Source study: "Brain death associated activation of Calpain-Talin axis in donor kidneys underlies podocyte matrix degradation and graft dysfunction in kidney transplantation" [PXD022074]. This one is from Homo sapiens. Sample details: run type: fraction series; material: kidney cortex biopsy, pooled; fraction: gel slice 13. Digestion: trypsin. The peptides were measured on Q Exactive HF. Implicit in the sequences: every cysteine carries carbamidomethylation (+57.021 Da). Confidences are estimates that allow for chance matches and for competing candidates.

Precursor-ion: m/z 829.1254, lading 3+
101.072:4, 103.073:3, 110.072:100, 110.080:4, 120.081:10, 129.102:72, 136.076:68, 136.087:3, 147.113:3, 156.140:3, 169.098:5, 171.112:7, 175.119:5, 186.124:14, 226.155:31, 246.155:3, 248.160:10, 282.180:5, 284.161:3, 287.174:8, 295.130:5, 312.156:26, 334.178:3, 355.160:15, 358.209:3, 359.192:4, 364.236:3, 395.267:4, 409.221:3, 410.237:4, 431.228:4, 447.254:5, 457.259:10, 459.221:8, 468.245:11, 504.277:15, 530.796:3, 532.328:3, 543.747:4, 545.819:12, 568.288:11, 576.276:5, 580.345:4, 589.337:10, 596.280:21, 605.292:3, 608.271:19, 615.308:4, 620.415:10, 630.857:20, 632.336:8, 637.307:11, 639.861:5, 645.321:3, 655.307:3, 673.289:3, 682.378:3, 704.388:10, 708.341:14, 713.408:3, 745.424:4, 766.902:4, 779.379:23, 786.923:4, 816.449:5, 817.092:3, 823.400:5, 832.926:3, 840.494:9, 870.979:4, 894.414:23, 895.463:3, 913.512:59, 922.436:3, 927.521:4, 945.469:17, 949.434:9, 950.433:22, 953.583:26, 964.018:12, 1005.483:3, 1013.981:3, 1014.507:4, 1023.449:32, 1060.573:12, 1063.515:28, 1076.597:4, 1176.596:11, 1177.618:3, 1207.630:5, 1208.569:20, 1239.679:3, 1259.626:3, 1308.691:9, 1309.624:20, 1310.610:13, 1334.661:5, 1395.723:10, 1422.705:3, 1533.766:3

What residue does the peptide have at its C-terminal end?
Residue: lysine (K).

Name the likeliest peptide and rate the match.
IGYPKPALLHSTFFPALQGAQTK (confidence 99%)

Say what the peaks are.
m/z 110.072: immonium H
m/z 129.102: y1-H2O
m/z 136.076: immonium Y
m/z 913.512: y9
m/z 226.155: internal-PK
m/z 953.583: b9
m/z 630.857: b12-H2O++
m/z 504.277: y5
m/z 964.018: y18++
m/z 545.819: b10++
m/z 1060.573: y10
m/z 620.415: internal-PKPALL
m/z 120.081: immonium F
m/z 1395.723: y13
m/z 589.337: b11++
m/z 457.259: y9++
m/z 704.388: b13-H2O++
m/z 248.160: y2
m/z 840.494: b8
m/z 1308.691: y12
m/z 632.336: y6
m/z 171.112: b2
m/z 282.180: internal-PAL
m/z 639.861: b12++
m/z 169.098: internal-PA
m/z 1207.630: y11
m/z 816.449: y8
m/z 447.254: y4
m/z 745.424: y7
m/z 1076.597: y20++
m/z 766.902: y14++
m/z 410.237: internal-PALQ
m/z 870.979: b16++
m/z 786.923: b14++
m/z 615.308: y6-NH3
m/z 431.228: b4
m/z 359.192: y3-NH3
m/z 395.267: internal-PALL
m/z 927.521: b17++
m/z 101.072: immonium Q
m/z 580.345: b11-H2O++
m/z 358.209: y3-H2O
m/z 334.178: b3
m/z 1177.618: y22-H2O++
m/z 364.236: internal-LLH
m/z 147.113: y1
m/z 530.796: y10++
m/z 713.408: b13++

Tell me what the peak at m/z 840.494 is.
Ion: b8. m/z: 840.494. Corresponds to the first 8 residues (IGYPKPAL), charge 1+.